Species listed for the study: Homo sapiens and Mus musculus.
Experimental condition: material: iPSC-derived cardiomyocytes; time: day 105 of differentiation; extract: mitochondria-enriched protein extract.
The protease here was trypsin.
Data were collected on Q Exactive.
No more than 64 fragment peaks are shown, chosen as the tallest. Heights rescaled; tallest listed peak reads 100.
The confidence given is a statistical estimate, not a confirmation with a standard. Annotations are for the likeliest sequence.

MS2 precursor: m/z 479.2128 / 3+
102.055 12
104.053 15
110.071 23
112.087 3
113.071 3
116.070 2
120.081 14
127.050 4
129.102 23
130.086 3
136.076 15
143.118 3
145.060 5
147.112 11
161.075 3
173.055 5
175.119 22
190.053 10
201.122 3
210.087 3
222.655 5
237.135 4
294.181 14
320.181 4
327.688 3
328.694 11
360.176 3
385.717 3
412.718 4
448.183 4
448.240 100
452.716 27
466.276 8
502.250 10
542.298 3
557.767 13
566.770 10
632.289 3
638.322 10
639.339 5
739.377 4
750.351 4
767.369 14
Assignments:
immonium E	102.055
immonium M	104.053
immonium H	110.071
immonium R-NH3	112.087
immonium Y	136.076
a2	145.060
b2	173.055
y1	175.119
int. VH	237.135
y7²⁺	452.716
y3	466.276
y8²⁺	502.250
y9-H2O²⁺	557.767
y9²⁺	566.770
y10²⁺	632.289
y5	638.322
y6	767.369
Assignment: DGMEVHEGDKYR (high)
Calculated mass: 1434.6198 Da; Explained intensity: 44%; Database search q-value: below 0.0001; Source protein: Titin (TTN, Q8WZ42); Protein positions: 2210-2221; Organism: Homo sapiens; Measured neutral mass: 1434.617 Da